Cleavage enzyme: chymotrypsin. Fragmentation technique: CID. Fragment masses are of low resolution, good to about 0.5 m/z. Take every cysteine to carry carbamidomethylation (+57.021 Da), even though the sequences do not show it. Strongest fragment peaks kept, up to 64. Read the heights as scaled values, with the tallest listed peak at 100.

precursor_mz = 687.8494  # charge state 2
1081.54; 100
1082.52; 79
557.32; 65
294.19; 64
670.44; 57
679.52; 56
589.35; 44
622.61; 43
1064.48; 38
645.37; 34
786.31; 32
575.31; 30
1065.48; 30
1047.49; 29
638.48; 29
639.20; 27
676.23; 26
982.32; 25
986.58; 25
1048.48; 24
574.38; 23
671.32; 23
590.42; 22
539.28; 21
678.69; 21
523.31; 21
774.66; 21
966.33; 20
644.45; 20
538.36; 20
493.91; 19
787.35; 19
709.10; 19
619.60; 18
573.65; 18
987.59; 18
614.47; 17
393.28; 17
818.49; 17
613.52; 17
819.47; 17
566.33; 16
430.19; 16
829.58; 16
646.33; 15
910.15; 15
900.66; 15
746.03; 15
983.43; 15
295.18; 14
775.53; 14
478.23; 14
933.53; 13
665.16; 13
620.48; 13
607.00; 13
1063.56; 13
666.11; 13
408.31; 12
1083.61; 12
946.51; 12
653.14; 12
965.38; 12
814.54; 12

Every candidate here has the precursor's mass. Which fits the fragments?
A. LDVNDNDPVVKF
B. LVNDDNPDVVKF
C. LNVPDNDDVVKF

A (LDVNDNDPVVKF). The matched b and y ions number 12 for A, 10 for B and 9 for C.

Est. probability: 99%
Peak annotations: y2 at 294.19, y3 at 393.28, y5 at 589.35, y7 at 818.49, y8 at 933.53, y9 at 1047.49, b5 at 557.32, b7 at 786.31, b10 at 1081.54, b5-H2O at 539.28, b9-NH3 at 965.38, b10-H2O at 1063.56, b10-NH3 at 1064.48, y5 M+1 at 590.42, b7 M+1 at 787.35, y9 M+1 at 1048.48, b10-NH3 M+1 at 1065.48, b10 M+1 at 1082.52